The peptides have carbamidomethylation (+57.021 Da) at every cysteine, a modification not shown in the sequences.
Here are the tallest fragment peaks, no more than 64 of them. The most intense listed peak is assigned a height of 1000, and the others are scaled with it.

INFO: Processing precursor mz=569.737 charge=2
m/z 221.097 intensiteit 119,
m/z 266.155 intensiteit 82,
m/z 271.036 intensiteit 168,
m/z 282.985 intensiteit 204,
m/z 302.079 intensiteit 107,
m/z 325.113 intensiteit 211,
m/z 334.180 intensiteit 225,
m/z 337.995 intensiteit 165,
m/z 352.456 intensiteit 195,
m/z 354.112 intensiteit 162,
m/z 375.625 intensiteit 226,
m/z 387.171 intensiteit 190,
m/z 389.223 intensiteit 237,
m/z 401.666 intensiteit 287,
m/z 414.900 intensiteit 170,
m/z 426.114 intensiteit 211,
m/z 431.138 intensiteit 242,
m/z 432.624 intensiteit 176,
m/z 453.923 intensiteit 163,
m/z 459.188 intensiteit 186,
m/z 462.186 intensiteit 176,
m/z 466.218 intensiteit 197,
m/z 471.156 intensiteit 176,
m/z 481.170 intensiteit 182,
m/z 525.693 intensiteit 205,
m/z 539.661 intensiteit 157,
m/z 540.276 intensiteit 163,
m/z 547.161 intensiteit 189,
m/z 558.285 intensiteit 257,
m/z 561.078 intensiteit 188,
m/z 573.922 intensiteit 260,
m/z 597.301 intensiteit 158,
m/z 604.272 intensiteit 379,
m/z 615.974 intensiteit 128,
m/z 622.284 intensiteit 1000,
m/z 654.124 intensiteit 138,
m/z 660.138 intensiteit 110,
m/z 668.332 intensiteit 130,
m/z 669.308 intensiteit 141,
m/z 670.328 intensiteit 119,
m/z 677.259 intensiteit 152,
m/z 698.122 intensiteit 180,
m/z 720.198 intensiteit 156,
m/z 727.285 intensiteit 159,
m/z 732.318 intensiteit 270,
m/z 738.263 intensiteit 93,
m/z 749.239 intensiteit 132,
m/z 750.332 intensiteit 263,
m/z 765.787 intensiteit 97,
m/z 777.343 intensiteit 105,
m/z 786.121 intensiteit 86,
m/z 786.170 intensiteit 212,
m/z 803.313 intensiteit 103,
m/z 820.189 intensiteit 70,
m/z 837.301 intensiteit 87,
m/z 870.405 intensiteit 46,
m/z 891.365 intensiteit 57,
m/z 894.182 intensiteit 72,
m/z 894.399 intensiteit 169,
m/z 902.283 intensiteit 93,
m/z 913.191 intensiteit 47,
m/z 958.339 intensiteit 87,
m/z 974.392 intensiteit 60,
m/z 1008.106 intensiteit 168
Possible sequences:
1. EDGSQGEAM[Oxidation]AK 90%
Mods: oxidation on M9 | Theoretical neutral mass: 1137.4608 Da | Bonds covered: 3 of 10 | Protein: Uncharacterized lipoprotein YceB (yceB, P0AB26) | Protein's organism: Escherichia coli | Residues whose order the peaks leave open: E1-D2, G3-S4, G6-K11
Peaks accounted for: 622.284: y6; 750.332: y7; 894.399: y9; 558.285: y6-CH4SO; 604.272: y6-H2O

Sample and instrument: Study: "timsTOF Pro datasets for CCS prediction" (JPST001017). The sample derives from Escherichia coli. Recorded for this sample: run type: fraction series; extract: tryptic digest, SCX StageTip fractionation; fraction: SCX fraction 2. Digestion was done with trypsin. Instrument for these spectra: timsTOF Pro.